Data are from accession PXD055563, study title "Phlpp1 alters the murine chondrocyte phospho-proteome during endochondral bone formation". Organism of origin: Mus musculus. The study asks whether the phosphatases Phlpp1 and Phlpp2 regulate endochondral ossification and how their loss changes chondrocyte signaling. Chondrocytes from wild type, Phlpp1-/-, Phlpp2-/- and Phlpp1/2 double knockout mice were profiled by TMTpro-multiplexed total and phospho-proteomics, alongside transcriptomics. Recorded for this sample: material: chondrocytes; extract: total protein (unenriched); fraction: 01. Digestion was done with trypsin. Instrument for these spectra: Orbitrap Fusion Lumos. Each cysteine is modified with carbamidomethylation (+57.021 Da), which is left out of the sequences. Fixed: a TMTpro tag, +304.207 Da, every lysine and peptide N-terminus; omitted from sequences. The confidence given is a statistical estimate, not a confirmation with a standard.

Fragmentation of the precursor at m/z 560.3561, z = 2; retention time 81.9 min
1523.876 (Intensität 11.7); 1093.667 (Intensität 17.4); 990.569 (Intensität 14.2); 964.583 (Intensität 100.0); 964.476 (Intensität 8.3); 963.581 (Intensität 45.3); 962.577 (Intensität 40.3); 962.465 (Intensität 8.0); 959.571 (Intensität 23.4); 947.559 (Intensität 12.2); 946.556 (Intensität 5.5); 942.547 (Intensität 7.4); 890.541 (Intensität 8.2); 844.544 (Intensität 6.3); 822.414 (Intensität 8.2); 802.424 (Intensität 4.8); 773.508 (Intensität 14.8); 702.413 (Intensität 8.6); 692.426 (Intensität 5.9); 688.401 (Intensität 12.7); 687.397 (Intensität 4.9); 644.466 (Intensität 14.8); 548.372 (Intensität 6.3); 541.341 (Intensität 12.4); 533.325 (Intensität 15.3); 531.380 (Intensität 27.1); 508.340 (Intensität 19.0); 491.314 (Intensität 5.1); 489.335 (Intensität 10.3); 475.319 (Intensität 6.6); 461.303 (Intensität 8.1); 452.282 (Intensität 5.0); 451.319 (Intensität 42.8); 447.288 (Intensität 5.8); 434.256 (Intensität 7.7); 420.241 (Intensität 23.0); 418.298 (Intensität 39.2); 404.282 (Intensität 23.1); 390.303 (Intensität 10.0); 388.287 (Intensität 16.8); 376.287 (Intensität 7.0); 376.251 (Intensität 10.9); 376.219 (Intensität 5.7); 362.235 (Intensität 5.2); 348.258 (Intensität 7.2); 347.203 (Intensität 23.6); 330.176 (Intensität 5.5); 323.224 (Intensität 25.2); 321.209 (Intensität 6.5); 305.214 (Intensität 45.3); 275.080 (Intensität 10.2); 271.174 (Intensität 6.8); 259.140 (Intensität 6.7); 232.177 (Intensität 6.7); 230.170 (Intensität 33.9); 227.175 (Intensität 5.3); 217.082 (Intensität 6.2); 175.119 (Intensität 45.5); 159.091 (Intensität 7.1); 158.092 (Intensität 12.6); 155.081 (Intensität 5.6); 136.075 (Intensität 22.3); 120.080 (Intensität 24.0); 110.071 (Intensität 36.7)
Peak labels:
175.12,y1 +R
347.20,y3 +AT
702.41,y6 +LLE
418.30,b1 +L
531.38,b2 +L
644.47,b3 +L
773.51,b4 +E
844.54,b5 +A
158.09,y1-NH3
259.14,y2-NH3
330.18,y3-NH3
390.30,a1
305.21,cleaved tag
Peptide candidates:
1. LLLEATR - very strong
Modifications: only the fixed ones | Precursor mass error: -0.7 ppm | Intensity explained: 25% | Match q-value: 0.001 | Source protein: RNA-binding protein 28 (Rbm28, Q8CGC6) | Location: 496-502